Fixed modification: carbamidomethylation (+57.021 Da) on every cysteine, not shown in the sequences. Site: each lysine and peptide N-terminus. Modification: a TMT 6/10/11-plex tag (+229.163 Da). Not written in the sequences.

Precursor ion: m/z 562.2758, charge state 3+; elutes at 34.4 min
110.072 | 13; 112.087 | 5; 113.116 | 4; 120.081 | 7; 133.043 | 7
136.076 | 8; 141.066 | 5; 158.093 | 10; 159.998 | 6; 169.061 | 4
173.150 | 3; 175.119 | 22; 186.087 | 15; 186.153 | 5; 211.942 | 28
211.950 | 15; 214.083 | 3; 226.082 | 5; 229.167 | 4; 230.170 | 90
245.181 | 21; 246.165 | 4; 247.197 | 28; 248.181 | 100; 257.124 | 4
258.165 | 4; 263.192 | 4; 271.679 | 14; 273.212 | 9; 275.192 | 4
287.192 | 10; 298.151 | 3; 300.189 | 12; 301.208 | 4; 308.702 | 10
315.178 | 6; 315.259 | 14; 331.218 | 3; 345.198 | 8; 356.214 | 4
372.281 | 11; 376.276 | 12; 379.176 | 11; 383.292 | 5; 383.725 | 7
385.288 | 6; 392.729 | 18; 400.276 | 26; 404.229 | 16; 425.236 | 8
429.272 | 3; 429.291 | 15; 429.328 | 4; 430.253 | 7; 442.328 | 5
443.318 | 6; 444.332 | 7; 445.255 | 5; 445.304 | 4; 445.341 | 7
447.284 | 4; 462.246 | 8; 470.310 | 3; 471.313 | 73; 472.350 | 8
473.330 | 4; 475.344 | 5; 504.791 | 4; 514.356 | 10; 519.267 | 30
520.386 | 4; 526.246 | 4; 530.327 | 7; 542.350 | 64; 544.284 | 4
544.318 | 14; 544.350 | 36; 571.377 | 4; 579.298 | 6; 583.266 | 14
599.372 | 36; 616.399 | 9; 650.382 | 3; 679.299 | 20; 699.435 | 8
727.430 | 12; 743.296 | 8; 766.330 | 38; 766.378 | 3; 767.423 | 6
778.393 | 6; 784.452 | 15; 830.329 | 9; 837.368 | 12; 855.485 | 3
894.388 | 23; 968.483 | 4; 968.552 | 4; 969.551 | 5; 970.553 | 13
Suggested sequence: GIAAGQGASCGFGM[Oxidation]R [confident]
Chemical formula: C66[13C]4H114N21[15N]O22S2
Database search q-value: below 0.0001
Taxon: Synechococcus elongatus
Measured neutral mass: 1683.806 Da
Annotated peaks: imm. R-NH3 = 112.087, imm. F = 120.081, imm. C(cam) = 133.043, y1-NH3 = 158.093, y1 = 175.119, whole tag = 230.170, int. AGQ = 257.124, b1 = 287.192, y3-CH4SO = 315.178, a2 = 372.281, y3 = 379.176, b2 = 400.276, a3 = 443.318, y4-CH4SO = 462.246, b3 = 471.313, a4 = 514.356, y5-CH4SO = 519.267, y4 = 526.246, b4 = 542.350, a5 = 571.377, y5 = 583.266, b5 = 599.372, y6-CH4SO = 679.299, a6 = 699.435, b6 = 727.430, y6 = 743.296, y7-CH4SO = 766.330, b7-NH3 = 767.423, b7 = 784.452, y7 = 830.329, y8-CH4SO = 837.368, b8 = 855.485, y9-CH4SO = 894.388

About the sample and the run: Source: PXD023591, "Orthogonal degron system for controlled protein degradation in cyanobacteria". Source organism: Synechococcus elongatus PCC 7942 = FACHB-805. Sample conditions: strain: PCC 7942; method: TMT labelling, nanoLC-MS/MS Q Exactive HF-X, HCD DDA; mixed conditions: uninduced, 2 h induced, 4 h induced degron system (3 replicates each). For digestion, trypsin was used.